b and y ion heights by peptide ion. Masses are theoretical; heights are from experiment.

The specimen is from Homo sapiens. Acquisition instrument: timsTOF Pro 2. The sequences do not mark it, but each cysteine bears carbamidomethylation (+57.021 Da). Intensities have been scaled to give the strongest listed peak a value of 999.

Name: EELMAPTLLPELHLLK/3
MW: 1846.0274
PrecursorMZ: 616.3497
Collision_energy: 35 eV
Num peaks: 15
372.177 490 b3
373.281 637 y3
425.263 823 y7²⁺
503.217 881 b4
510.340 617 y4
574.254 607 b5
623.424 372 y5
637.398 725 y11²⁺
671.307 460 b6
752.466 539 y6
772.355 774 b7
849.519 999 y7
962.603 598 y8
1075.687 304 y9
1176.735 392 y10

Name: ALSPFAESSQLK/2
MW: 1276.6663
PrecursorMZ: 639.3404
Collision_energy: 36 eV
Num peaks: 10
260.197 807 y2
272.160 797 b3
475.287 363 y4
562.320 434 y5
587.319 686 b6
691.362 706 y6
762.399 848 y7
909.468 383 y8
1006.520 999 y9
1093.552 414 y10

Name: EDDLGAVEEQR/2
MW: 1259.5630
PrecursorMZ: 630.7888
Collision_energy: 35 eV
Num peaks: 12
303.178 116 y2
360.104 429 b3
432.220 471 y3
530.209 793 b5
561.263 264 y4
601.246 421 b6
660.331 999 y5
700.315 446 b7
731.368 735 y6
788.390 974 y7
901.474 528 y8
1016.501 165 y9

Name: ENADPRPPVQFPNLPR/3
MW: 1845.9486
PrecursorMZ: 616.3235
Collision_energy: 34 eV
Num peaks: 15
244.093 619 b2
385.256 341 y3
499.299 348 y4
582.830 266 y10²⁺
596.352 582 y5
683.311 158 b6
709.407 999 y12²⁺
743.420 911 y6
766.920 430 y13²⁺
802.439 379 y14²⁺
859.460 436 y15²⁺
871.478 500 y7
970.547 322 y8
1067.600 234 y9
1164.652 57 y10

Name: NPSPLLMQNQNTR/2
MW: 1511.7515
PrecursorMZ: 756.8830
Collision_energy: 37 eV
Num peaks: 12
212.103 999 b2
276.167 951 y2
299.135 892 b3
509.272 738 b5
622.356 868 b6
632.311 380 y5
760.370 547 y6
881.455 844 b8
891.410 107 y7
1004.494 606 y8
1214.631 464 y10
1301.663 725 y11

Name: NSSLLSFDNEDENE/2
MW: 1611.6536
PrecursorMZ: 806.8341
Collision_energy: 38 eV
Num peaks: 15
262.103 999 y2
402.198 720 b4
506.173 486 y4
515.282 432 b5
602.314 558 b6
749.258 396 y6
749.383 468 b7
864.285 387 y7
864.410 585 b8
978.453 81 b9
1011.354 495 y8
1098.386 396 y9
1107.495 99 b10
1222.522 234 b11
1324.554 369 y11

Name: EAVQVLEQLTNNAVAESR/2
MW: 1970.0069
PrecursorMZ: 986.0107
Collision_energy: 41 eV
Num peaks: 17
300.155 999 b3
428.214 516 b4
462.231 900 y4
527.282 604 b5
561.299 604 y5
632.336 110 y6
640.366 209 b6
746.379 637 y7
769.409 571 b7
860.422 714 y8
897.468 263 b8
961.470 351 y9
1010.552 637 b9
1074.554 274 y10
1111.599 483 b10
1202.612 549 y11
1444.739 132 y13

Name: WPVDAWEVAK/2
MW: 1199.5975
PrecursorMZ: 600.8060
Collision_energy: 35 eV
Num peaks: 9
317.218 814 y3
383.208 703 b3
569.272 888 b5
632.340 185 y5
703.377 555 y6
818.404 999 y7
884.394 851 b7
917.473 703 y8
1014.525 444 y9

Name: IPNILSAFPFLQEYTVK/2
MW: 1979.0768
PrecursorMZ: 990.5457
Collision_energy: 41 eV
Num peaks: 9
438.271 707 b4
510.292 110 y4
551.355 779 b5
638.387 999 b6
709.424 707 b7
856.493 707 b8
1124.599 585 y9
1271.667 695 y10
1429.736 560 y12